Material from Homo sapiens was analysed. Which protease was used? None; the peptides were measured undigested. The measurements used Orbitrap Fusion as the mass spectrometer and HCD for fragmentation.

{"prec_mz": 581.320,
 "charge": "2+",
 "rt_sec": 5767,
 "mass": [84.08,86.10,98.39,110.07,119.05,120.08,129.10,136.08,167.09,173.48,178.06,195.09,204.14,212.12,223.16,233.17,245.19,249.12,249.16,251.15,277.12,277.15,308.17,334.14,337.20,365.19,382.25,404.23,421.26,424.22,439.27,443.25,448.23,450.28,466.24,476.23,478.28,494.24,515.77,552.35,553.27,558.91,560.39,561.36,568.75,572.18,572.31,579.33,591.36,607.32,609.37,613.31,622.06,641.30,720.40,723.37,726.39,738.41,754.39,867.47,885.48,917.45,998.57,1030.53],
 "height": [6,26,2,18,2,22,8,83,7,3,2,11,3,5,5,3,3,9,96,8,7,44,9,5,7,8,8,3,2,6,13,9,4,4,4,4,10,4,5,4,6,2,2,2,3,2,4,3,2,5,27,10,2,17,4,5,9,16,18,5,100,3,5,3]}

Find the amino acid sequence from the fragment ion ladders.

For precursor m/z 581.320 and charge 2+: neutral mass 1160.625 Da.

From the C-terminus, the y series, with water plus one proton (19.018) as its origin:
y2 245.19: +226.17 = maybe L/I + L/I
y3 382.25: +137.06 = H
y4 439.27: +57.02 = G
y5 552.35: +113.08 = L/I
y6 609.37: +57.02 = G
y7 738.41: +129.04 = E
y8 885.48: +147.07 = F
y9 998.57: +113.09 = L/I
Interval from the last y ion to the full peptide (MH+): 163.06 = Y

b series, read from the N-terminus, beginning at a proton (1.007):
b2 277.15: +276.14 = a gap that may be L/I + Y (this step gives no order)
b3 424.22: +147.07 = F
b4 553.27: +129.05 = E
b6 723.37: +170.10 = a gap that may be A + V, or G + L/I (this step gives no order)
b8 917.45: +194.08 = a gap that may be G + H (this step gives no order)
b9 1030.53: +113.08 = L/I
Whole peptide (MH+, less water) minus the last b ion: 113.09 = L/I

So the match is YIFEGLGHLI, and its mass works out to 1160.623 Da. The masses do not tell L from I, so that choice is not read from the ladders.

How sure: confident, 99%
Annotated peaks: {"y8": 885.48, "a2": 249.16, "immonium Y": 136.08, "b2": 277.15, "y6": 609.37, "immonium L/I": 86.10, "immonium F": 120.08, "immonium H": 110.07, "y7": 738.41, "y4": 439.27, "int. GH": 195.09, "int. LGH": 308.17, "y8 2+": 443.25, "int. FE-CO": 249.12, "y3": 382.25, "int. GLGH": 365.19, "int. HL": 251.15, "int. GH-CO": 167.09, "int. FE": 277.12, "b3": 424.22, "b4": 553.27, "b9 2+": 515.77, "y8-H2O": 867.47, "y9": 998.57, "b6": 723.37, "int. HL-CO": 223.16, "int. FEG": 334.14, "y7-H2O": 720.40, "p-H2O 2+": 572.31, "y5": 552.35, "b9": 1030.53, "y2": 245.19, "b8": 917.45, "y4-H2O": 421.26}